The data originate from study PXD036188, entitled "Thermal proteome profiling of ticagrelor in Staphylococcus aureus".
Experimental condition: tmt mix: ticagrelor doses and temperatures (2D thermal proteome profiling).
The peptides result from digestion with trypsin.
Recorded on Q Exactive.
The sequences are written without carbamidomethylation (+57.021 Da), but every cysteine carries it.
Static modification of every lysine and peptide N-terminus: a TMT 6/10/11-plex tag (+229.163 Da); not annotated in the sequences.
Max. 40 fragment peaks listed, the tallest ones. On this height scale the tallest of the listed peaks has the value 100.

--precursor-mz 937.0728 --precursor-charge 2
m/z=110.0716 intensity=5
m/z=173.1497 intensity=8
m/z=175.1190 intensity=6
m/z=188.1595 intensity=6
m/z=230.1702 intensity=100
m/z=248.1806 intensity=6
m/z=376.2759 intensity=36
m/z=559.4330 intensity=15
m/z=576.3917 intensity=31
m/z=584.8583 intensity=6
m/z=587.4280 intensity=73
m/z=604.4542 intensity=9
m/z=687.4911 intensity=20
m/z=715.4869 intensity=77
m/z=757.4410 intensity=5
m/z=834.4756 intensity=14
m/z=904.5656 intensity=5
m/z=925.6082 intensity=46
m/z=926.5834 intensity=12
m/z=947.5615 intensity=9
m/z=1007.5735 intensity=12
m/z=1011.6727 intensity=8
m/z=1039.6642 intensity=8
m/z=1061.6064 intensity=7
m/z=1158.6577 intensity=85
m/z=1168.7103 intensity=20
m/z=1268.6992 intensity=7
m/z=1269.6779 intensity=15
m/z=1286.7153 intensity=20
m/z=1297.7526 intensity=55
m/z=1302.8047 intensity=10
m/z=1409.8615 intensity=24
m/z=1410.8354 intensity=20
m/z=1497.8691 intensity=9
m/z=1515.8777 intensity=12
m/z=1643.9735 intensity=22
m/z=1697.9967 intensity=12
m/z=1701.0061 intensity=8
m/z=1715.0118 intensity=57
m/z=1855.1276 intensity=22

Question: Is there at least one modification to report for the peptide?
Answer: Negative.

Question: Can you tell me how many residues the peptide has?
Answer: 10 amino acid residues.

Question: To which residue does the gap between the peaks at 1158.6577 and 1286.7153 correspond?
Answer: Gap: 128.0576 | Match: glutamine (Q) | Residue mass: 128.0586

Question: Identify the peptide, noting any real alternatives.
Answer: {"KQPNLEEISK": 0.99}

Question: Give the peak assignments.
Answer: whole tag 230.1702; y8 1158.6577; b2 715.4869; b1 587.4280; b7 1297.7526; y1 376.2759; y3 576.3917; b6 1168.7103; y9 1286.7153; a2 687.4911; b8 1410.8354; y9-NH3 1269.6779; a1 559.4330; y5 834.4756; b4 926.5834; b9 1497.8691; y6 947.5615; b5 1039.6642; a5 1011.6727; y9-H2O 1268.6992; y7 1061.6064; b6^2+ 584.8583

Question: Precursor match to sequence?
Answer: Error in ppm: +1.1 (calculated m/z 937.0717).

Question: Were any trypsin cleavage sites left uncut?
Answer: Missed after K1; count 1.